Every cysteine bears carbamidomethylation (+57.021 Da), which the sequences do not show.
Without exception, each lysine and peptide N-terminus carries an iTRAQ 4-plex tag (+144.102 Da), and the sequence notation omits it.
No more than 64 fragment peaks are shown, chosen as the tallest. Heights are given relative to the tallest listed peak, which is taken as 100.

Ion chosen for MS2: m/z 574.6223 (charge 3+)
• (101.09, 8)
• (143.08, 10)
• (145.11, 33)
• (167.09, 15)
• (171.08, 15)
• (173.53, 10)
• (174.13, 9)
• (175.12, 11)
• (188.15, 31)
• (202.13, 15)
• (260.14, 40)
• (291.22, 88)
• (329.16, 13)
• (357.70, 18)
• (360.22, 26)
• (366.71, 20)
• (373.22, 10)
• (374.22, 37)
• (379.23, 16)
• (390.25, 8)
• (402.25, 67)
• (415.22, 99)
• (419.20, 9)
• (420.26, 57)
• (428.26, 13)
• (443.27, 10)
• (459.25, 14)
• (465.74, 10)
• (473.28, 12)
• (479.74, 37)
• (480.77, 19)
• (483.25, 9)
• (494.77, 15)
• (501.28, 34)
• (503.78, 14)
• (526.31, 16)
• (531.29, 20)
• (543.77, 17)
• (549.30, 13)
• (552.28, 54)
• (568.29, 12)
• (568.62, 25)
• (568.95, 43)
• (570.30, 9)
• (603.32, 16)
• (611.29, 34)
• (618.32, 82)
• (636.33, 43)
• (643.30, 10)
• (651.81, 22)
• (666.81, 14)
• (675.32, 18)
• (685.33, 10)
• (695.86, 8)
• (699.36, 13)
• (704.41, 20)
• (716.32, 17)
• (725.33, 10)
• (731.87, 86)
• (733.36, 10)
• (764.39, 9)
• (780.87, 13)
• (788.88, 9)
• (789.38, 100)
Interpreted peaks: 291.22 is y1 +K, 420.26 is y2 +E, 549.30 is y3 +E, 636.33 is y4 +S, 764.39 is y5 +Q, 611.29 is y9++, 675.32 is y10++ +Q, 731.87 is y11++ +L, 260.14 is b1 +D, 373.22 is b2 +L, 501.28 is b3 +Q, 357.70 is b5++ +GR, 415.22 is b6++ +D, 479.74 is b7++ +E, 543.77 is b8++ +Q, 651.81 is b10++ +SE, 716.32 is b11++ +E, 402.25 is y2-H2O, 531.29 is y3-H2O, 618.32 is y4-H2O, 666.81 is y10-NH3++, 473.28 is a3, 568.62 is p-H2O+++, 568.95 is p-NH3+++, 329.16 is int GRD, 145.11 is cleaved tag
Ranking:
  DLQGRDEQSEEK: 0.99
Chemical formula: C64[13C]6H116N20[15N]2O28; Calculated monoisotopic mass: 1720.8471 Da; Bonds covered: 10 of 11; From protein: Myosin-9 (MYH9, P35579); Location: 1572-1583; Precursor neutral mass: 1720.845 Da; Residues the ladder does not order: G4-R5

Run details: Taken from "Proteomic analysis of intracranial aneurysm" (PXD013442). Organism(s): Homo sapiens. Sample details: material: brain vessel tissue; groups in itraq mix: control and three intracranial aneurysm subgroups (pooled). Protease: trypsin. Measured on LTQ Orbitrap (HCD).